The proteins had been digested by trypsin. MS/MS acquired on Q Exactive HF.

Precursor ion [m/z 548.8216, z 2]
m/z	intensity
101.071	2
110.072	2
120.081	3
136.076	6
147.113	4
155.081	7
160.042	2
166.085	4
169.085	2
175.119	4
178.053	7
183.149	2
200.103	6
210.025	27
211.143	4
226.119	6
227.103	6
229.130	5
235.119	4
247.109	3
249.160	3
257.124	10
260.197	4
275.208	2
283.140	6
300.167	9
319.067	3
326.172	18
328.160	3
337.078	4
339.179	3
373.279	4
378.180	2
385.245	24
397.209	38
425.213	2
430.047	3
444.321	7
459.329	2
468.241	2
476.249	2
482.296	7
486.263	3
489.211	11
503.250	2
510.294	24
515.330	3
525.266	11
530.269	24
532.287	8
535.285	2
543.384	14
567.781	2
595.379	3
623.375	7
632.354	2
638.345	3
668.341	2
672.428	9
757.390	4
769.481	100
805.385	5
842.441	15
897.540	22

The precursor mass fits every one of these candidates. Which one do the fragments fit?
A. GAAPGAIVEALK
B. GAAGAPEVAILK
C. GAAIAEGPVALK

B, sequence GAAGAPEVAILK. b and y ions matched: 6 for A, 13 for B and 4 for C.

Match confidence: 99%
Fragment matches:
101.071: a2
147.113: y1
200.103: b3
226.119: int. GAP
229.130: a4
257.124: b4
260.197: y2
300.167: a5
326.172: int. PEV
328.160: b5
373.279: y3
385.245: y7²⁺
397.209: int. APEV
425.213: b6
444.321: y4
510.294: int. PEVAI
543.384: y5
623.375: int. PEVAIL
672.428: y6
769.481: y7
897.540: y9